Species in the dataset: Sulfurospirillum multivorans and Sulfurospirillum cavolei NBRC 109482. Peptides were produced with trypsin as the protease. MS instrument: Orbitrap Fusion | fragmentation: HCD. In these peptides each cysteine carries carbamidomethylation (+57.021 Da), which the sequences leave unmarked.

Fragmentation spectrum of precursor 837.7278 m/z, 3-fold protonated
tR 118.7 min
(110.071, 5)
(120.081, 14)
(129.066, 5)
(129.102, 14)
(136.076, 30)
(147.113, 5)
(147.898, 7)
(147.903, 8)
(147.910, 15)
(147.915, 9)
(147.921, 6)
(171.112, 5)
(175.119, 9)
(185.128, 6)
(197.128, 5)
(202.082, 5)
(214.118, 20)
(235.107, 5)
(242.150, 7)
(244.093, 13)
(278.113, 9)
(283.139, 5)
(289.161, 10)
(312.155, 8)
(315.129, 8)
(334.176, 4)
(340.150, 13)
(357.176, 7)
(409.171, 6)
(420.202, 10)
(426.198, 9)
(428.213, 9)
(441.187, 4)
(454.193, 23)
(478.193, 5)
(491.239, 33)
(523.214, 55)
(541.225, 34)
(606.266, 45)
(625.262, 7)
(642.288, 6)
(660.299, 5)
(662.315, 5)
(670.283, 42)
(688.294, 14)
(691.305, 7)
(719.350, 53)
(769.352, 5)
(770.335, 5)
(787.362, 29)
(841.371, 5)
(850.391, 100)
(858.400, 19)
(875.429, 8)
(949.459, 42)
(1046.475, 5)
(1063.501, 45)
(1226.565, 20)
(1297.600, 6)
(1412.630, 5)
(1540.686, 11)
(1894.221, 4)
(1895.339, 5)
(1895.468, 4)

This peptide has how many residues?
23 amino acid residues.

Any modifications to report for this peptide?
Yes. To be listed: cyclisation to pyroglutamate on the N-terminus.

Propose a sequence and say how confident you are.
* [-17.0265]-QEVNSFVALGADAYNVMLDAMNR: very high, 99%

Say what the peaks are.
120.08 → F immonium
129.07 → GA internal
136.08 → Y immonium
171.11 → VA internal
175.12 → y1
185.13 → AL internal
202.08 → NS internal
214.12 → VN internal
235.11 → SF internal
242.15 → ALG internal
244.09 → GAD internal
278.11 → YN internal
289.16 → y2
312.16 → a3
315.13 → GADA internal
334.18 → SFV internal
340.15 → b3
357.18 → LGAD internal
420.20 → y3
426.20 → a4
454.19 → b4
491.24 → y4
523.21 → b5-H2O
541.23 → b5
606.27 → y5
660.30 → a6
670.28 → b6-H2O
688.29 → b6
719.35 → y6
769.35 → b7-H2O
770.34 → b7-NH3
787.36 → b7
841.37 → b8-NH3
850.39 → y7
858.40 → b8
949.46 → y8
1046.48 → y9-NH3
1063.50 → y9
1226.57 → y10
1297.60 → y11
1412.63 → y12
1540.69 → y14

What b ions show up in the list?
b3, b4, b5, b6, b7 and b8.

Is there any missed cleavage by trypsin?
None present.

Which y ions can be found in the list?
y1, y2, y3, y4, y5, y6, y7, y8, y9, y10, y11, y12 and y14.